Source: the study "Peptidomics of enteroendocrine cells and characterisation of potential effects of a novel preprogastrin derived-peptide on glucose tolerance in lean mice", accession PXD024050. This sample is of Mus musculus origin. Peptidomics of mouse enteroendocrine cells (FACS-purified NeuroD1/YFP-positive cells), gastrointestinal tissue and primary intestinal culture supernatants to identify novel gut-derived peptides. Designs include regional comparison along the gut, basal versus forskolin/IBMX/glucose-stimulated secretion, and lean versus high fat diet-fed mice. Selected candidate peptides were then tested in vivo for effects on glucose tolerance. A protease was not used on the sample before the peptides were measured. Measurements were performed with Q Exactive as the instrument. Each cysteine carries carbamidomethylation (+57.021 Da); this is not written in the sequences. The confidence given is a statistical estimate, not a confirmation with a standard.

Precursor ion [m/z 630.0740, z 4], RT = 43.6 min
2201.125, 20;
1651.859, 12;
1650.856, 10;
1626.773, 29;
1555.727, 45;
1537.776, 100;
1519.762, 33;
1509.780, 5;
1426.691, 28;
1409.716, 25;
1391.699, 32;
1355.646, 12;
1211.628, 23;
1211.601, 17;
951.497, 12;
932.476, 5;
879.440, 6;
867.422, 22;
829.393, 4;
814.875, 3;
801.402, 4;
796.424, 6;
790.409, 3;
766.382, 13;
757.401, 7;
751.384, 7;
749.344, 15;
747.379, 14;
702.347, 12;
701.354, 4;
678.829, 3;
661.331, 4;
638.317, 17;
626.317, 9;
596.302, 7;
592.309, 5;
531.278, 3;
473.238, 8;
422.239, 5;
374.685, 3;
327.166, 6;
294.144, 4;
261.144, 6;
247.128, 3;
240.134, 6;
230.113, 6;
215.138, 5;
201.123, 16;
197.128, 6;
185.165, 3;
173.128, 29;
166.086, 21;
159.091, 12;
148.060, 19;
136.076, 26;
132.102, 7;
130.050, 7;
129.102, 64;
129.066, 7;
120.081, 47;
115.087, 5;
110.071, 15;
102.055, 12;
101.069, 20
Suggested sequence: TVYTHVLHPYPTQITQSEKQF
Assignment confidence: secure, 99%
Elemental formula: C116H173N29O34; Calculated mass: 2516.2700 Da; Mass error: -1.2 ppm; Bonds covered: 12 of 20; From protein: Dolichyl-diphosphooligosaccharide--protein glycosyltransferase subunit 1 (Rpn1, Q91YQ5); Organism: Mus musculus; Precursor neutral mass: 2516.267 Da; Stretches of unproven order: T1-V2, Y3-V6, L7-H8, P9-Y10, P11-T12, S17-E18
Fragment matches:
1537.776	b13
120.081	imm F
1519.762	b13-18
1391.699	b12-18
173.128	a2
136.076	imm Y
1409.716	b12
1211.628	b10
867.422	y7
166.086	y1
101.069	imm Q
638.317	y5
201.123	b2
110.071	imm H
749.344	y6-17
766.382	y6
951.497	b8
102.055	imm E
1651.859	b14 13C
1650.856	b14
473.238	internal QSEK
596.302	y10-18^2
197.128	internal IT-18
327.166	internal PTQ
796.424	b7-18
230.113	internal TQ
1509.780	a13
422.239	y3
215.138	internal IT
701.354	b6
294.144	y2
374.685	y6-18^2